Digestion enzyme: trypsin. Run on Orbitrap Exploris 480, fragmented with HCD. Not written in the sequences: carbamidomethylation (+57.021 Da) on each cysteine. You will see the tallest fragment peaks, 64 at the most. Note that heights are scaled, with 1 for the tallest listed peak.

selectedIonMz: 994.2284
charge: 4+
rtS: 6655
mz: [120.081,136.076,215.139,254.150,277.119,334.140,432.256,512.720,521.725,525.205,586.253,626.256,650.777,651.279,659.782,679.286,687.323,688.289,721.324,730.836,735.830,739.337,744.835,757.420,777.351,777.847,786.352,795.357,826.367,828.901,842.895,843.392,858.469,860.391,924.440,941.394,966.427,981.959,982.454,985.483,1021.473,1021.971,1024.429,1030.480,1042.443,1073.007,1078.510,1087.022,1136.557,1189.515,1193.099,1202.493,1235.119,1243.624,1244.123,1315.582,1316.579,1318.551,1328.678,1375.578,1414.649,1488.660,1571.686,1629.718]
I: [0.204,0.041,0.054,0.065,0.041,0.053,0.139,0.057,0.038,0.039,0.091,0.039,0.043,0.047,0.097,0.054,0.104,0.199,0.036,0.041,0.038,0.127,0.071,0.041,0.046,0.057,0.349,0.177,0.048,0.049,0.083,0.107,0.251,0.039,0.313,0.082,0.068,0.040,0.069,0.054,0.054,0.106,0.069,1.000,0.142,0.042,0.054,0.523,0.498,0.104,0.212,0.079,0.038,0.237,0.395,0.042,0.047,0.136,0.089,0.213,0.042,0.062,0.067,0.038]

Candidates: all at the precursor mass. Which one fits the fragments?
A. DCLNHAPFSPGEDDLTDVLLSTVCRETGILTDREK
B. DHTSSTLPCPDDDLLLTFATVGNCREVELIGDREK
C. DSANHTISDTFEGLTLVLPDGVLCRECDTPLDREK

Choice C, DSANHTISDTFEGLTLVLPDGVLCRECDTPLDREK. Matched b and y ions per candidate: 3 for A, 1 for B and 27 for C.

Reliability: almost certain, 99%
Ion assignments:
- 1030.480: y(17)++
- 1087.022: y(18)++
- 1136.557: y(19)++
- 1244.123: y(21)++ isotope
- 786.352: b(15)-H2O++
- 924.440: y(15)++
- 858.469: y(7)
- 1243.624: y(21)++
- 1375.578: b(13)
- 1193.099: y(20)++
- 120.081: imm F
- 688.289: b(13)++
- 795.357: b(15)++
- 1042.443: b(10)
- 432.256: y(3)
- 1318.551: b(12)
- 739.337: b(7)
- 843.392: b(16)-NH3++
- 1021.971: y(17)-NH3++
- 1189.515: b(11)
- 687.323: y(17)+++
- 659.782: b(12)++
- 586.253: b(11)-H2O++
- 1328.678: y(23)++
- 842.895: b(16)-H2O++
- 941.394: b(9)
- 744.835: b(14)++
- 1024.429: b(10)-H2O
- 982.454: y(16)++ isotope
- 1571.686: b(15)-H2O
- 1488.660: b(14)
- 512.720: b(10)-H2O++
- 215.139: internal-TI
- 1078.510: y(18)-NH3++
- 679.286: b(13)-H2O++
- 1021.473: y(17)-H2O++
- 334.140: internal-FEG
- 826.367: b(8)
- 651.279: b(12)-H2O++ isotope
- 650.777: b(12)-H2O++
- 277.119: internal-FE
- 757.420: y(6)
- 981.959: y(16)++
- 626.256: b(6)
- 525.205: b(5)
- 521.725: b(10)++
- 735.830: b(14)-H2O++
- 1235.119: y(21)-NH3++
- 721.324: b(7)-H2O